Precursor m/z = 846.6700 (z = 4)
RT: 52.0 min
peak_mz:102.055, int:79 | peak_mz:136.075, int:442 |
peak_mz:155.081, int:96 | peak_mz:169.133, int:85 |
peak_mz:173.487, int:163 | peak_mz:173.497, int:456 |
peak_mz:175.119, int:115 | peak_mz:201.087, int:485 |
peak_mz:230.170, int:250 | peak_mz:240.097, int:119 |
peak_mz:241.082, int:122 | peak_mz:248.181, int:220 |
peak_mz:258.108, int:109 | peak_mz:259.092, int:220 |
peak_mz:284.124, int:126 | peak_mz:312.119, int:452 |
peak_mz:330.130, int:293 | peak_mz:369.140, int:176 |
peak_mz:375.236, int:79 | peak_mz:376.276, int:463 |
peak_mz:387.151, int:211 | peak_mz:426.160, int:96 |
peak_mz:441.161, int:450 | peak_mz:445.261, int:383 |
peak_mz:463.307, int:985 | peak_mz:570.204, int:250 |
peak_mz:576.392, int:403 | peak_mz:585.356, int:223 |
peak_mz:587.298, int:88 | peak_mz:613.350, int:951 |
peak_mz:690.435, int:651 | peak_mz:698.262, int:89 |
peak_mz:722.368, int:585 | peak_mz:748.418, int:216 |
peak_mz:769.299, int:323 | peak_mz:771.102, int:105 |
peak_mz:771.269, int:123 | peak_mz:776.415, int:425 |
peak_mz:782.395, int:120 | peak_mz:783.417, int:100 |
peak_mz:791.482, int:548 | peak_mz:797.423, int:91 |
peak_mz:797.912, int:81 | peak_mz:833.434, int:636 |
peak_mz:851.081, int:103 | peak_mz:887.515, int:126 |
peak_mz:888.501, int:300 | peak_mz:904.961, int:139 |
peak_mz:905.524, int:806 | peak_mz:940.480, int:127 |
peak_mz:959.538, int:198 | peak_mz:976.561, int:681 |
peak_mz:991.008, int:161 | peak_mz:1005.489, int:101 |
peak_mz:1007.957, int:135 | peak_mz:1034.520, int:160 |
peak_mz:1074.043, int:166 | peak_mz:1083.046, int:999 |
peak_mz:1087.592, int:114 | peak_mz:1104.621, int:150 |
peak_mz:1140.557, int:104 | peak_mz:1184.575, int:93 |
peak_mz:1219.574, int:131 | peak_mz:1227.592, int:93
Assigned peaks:
- y1 +R, 175.119
- y3 +LS, 375.236
- y13++, 904.961
- y14++ +A, 940.480
- y15++ +T, 991.008
- y16++ +S, 1034.520
- y17++ +P, 1083.046
- y17+++, 722.368
- y18++ +D, 1140.557
- y20++ +SS, 1227.592
- y21+++ +P, 851.081
- b3 +(tmt)-TGG, 445.261
- b5 +PA, 613.350
- b6 +Y, 776.415
- b7 +G, 833.434
- b11, 1219.574
- y17-H2O++, 1074.043
- a5, 585.356
- a6, 748.418
- internal-PSSD, 387.151
- imm. E, 102.055
- imm. Y, 136.075
- cleaved tag, 230.170
Peptide candidates:
1. (tmt)-TGGPAYGPSSDPSTASETESEK(tmt)REELSR, 0.90
Molecular formula: C135[13C]8H229N37[15N]2O55 | Mass error: -0.6 ppm | Cleavages seen: 13 of 27 | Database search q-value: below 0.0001

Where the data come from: The sample material stems from Sus scrofa domesticus. Sample conditions: strain: Large White; material: myocardial tissue. Proteolysis: trypsin. Instrument and fragmentation method: Orbitrap Fusion, HCD.